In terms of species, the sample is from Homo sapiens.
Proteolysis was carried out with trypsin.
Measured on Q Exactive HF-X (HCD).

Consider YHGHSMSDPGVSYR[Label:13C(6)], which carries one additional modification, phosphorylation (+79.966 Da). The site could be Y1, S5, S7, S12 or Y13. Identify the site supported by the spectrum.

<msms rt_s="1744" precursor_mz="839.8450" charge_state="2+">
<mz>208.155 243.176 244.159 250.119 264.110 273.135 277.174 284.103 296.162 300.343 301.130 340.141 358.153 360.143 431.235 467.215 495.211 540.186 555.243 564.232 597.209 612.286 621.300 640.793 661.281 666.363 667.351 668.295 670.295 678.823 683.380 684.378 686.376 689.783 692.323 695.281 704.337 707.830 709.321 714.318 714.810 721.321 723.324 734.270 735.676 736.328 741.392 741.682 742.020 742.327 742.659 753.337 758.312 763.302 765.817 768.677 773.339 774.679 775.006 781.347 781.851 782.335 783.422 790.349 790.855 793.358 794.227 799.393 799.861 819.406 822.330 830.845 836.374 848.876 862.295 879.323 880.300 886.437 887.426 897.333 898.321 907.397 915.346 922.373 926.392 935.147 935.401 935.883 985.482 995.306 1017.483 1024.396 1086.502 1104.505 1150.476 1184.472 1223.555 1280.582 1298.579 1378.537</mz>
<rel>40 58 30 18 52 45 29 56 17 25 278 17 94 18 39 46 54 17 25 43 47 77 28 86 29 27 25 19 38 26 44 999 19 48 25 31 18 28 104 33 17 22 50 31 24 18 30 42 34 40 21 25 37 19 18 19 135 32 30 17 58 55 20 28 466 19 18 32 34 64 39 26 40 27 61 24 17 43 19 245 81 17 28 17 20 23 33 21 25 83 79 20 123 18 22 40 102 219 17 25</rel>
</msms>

The modification is placed on S5, which gives YHGHS[Phospho]MSDPGVSYR[Label:13C(6)]. The signal assigned to y8 at 886.437 and y9 at 1017.483 is compatible with S5 and not with S7. The modification must be on S5, not on Y1, to fit b2 at 301.130, b3 at 358.153 and b4 at 495.211. S5 fits y6 at 684.378, b8 at 995.306 and y9 at 1017.483; the alternative, S12, fails to.

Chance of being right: 99%
Assignments:
273.135	a2
301.130	b2
340.141	b3-18
358.153	b3
431.235	y3
467.215	a4
495.211	b4
564.232	b5-98
612.286	y11-98(2+)
640.793	y12-98(2+)
661.281	y11(2+)
666.363	y6-18
667.351	y6-17
684.378	y6
689.783	y12(2+)
695.281	b6-98
709.321	y13-98(2+)
758.312	y13(2+)
790.855	parent-98(2+)
799.393	y7
830.845	parent-18(2+)
886.437	y8
897.333	b8-98
995.306	b8
1017.483	y9
1086.502	y10-98
1150.476	b11-98
1184.472	y10
1223.555	y11-98
1280.582	y12-98
1378.537	y12